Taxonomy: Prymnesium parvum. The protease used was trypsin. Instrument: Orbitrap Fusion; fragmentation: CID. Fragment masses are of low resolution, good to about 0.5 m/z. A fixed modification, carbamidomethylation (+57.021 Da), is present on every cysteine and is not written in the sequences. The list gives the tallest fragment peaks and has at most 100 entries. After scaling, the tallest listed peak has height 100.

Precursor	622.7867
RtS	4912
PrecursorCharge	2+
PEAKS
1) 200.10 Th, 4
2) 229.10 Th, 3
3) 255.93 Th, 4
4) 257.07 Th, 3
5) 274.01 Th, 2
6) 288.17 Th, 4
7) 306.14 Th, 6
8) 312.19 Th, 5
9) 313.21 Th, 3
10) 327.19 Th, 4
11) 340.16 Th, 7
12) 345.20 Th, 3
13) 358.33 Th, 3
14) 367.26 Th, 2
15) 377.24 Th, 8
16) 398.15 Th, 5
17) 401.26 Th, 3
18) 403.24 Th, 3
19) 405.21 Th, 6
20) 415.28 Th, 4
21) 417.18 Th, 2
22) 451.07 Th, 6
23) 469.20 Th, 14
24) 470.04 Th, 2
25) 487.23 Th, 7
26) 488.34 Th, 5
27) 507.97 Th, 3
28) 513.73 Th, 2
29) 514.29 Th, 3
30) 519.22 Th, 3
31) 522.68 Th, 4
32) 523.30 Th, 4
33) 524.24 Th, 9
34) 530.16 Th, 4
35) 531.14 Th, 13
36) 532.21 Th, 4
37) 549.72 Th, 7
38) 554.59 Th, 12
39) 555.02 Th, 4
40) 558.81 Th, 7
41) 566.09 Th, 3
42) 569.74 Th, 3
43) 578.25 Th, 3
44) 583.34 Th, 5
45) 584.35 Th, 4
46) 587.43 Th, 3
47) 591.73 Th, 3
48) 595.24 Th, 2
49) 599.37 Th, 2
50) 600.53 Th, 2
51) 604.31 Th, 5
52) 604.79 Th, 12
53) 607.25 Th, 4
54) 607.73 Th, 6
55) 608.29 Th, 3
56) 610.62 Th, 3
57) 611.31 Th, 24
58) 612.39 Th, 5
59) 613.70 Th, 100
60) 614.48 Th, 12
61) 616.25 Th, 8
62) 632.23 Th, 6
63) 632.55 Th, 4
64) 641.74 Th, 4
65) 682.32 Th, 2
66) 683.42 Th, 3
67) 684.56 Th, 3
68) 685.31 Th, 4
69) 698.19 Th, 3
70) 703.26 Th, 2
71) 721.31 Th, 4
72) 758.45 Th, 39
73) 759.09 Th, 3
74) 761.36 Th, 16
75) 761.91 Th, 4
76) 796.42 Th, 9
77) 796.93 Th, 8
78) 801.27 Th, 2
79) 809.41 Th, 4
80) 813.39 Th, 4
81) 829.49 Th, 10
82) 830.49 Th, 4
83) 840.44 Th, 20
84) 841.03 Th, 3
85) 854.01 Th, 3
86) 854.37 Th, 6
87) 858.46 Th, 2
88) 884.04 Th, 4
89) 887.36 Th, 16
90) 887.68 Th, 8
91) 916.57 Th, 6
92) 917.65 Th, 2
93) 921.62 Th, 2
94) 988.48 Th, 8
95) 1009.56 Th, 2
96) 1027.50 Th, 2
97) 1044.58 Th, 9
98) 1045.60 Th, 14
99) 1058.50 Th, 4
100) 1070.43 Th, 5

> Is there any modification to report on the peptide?
The answer is no.

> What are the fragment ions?
613.70 = p-H2O^2 | 758.45 = y6 | 611.31 = y5 | 840.44 = a9 | 887.36 = y7 | 1045.60 = y9 | 469.20 = b6-H2O | 524.24 = y4 | 988.48 = y8 | 616.25 = b7-H2O | 377.24 = y3 | 340.16 = b5-H2O | 487.23 = b6 | 306.14 = y2 | 1070.43 = b11 | 612.39 = y5+i | 288.17 = y2-H2O | 721.31 = b8 | 200.10 = b3 | 229.10 = a4 | 1027.50 = y9-H2O | 470.04 = b6-H2O+i

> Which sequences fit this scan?
AGAGTEFSFAMR
Probability correct: 99%

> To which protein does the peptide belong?
Chalcone isomerase domain-containing protein (AB1Y20_022350, A0AB34JJA0), residues 143 to 154.